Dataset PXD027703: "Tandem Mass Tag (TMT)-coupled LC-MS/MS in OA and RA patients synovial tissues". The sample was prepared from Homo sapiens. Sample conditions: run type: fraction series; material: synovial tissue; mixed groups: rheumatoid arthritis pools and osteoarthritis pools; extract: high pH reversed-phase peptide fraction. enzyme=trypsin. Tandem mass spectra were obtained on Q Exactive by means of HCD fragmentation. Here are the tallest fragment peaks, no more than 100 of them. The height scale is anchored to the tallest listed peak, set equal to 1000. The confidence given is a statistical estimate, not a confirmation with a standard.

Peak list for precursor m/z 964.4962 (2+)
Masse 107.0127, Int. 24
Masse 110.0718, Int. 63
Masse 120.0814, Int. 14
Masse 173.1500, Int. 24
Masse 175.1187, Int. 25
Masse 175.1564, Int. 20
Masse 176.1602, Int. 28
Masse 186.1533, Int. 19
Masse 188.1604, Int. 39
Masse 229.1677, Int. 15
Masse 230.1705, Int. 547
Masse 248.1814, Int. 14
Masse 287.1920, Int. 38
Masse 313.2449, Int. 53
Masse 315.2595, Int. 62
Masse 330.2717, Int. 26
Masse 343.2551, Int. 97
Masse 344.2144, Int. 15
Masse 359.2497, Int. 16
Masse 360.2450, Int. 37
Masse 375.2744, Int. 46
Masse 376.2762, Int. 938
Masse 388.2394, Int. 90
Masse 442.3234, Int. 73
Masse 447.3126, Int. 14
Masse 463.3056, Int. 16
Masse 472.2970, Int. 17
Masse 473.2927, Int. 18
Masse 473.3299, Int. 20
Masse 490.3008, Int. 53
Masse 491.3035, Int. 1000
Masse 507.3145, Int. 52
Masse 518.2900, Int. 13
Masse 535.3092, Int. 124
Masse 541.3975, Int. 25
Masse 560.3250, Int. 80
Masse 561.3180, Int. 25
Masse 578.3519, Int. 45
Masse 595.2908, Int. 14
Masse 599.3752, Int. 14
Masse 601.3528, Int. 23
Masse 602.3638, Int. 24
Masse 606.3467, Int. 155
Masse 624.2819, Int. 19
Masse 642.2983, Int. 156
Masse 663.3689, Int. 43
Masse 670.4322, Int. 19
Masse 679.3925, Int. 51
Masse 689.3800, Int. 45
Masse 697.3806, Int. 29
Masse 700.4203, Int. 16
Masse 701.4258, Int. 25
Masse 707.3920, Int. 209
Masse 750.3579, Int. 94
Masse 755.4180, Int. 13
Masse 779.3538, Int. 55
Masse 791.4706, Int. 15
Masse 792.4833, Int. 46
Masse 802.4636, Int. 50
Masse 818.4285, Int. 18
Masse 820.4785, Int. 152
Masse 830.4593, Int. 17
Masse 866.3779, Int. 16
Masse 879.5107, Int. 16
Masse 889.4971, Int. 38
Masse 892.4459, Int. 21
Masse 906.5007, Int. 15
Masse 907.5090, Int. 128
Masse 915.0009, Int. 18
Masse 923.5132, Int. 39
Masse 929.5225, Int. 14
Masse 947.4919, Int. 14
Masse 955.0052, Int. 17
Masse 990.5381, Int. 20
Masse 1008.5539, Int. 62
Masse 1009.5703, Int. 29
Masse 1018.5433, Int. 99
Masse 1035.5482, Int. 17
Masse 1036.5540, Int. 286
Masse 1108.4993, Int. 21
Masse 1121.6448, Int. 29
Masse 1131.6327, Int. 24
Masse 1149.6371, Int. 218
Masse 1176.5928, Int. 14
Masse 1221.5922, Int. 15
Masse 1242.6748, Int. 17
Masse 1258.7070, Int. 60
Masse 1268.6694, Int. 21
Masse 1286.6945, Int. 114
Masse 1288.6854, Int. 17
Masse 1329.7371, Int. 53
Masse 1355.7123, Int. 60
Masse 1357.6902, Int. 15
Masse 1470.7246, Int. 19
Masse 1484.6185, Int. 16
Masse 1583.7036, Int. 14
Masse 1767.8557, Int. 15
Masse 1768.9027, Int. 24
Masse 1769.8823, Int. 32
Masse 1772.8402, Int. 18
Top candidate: [TMT6plex]-GTFATLSELHC[Trioxidation]DK[TMT6plex]
Confidence: probable, 90%
Elemental formula: C77[13C]8H136N18[15N]2O28S | Calculated monoisotopic mass: 1926.9763 Da | Mass error: +0.8 ppm | Protein: Hemoglobin subunit beta (HBB, P68871) | Position in protein: 84-96 | Species: Homo sapiens | Neutral mass: 1926.978 Da
Fragment annotation:
110.07  immonium H
120.08  immonium F
230.17  tag ion
287.19  b1
359.25  y1-NH3
360.25  a2
376.28  y1
388.24  b2
473.29  y2-H2O
491.30  y2
507.31  a3
535.31  b3
578.35  a4
606.35  b4
624.28  y3-H2O
642.30  y3
689.38  b5-H2O
707.39  b5
779.35  y4
792.48  a6
802.46  b6-H2O
820.48  b6
879.51  a7
889.50  b7-H2O
892.45  y5
907.51  b7
1008.55  a8
1018.54  b8-H2O
1036.55  b8
1121.64  a9
1131.63  b9-H2O
1149.64  b9
1221.59  y8
1258.71  a10
1286.69  b10